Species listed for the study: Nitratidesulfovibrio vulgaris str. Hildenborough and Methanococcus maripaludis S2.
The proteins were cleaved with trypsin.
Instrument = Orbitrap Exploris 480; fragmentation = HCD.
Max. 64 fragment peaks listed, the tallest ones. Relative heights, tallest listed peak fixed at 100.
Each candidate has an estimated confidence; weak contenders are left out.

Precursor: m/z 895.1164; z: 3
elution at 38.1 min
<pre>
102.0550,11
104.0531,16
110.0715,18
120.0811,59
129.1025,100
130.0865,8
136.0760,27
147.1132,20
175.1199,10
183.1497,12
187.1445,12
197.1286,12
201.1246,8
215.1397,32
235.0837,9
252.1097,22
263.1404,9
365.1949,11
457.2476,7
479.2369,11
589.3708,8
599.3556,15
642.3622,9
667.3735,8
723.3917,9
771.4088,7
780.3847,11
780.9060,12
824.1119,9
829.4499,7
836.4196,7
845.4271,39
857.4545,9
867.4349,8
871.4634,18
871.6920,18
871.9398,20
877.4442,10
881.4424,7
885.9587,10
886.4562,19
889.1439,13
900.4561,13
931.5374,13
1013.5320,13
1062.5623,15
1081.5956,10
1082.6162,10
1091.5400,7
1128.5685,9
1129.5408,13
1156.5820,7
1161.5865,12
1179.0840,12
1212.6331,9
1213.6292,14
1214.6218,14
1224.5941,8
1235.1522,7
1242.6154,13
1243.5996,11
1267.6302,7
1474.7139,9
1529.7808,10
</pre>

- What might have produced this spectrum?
  1. KVVYVLDNMFTMNDLEEGKFYK - almost certain

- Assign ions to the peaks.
  102.0550: imm(E), 104.0531: imm(M), 120.0811: imm(F), 129.1025: y1-H2O, 130.0865: y1-NH3, 136.0760: imm(Y), 147.1132: y1, 457.2476: y3, 589.3708: b5, 642.3622: y5, 771.4088: y6, 900.4561: y7, 931.5374: b8, 1013.5320: y8, 1062.5623: b9, 1128.5685: y9, 1179.0840: b20-NH3²⁺, 1224.5941: y10-H2O, 1242.6154: y10, 1474.7139: y12

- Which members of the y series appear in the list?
  y1, y3, y5, y6, y7, y8, y9, y10 and y12.

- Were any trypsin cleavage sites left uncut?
  No cut occurred after K1 and K19, so the count is 2.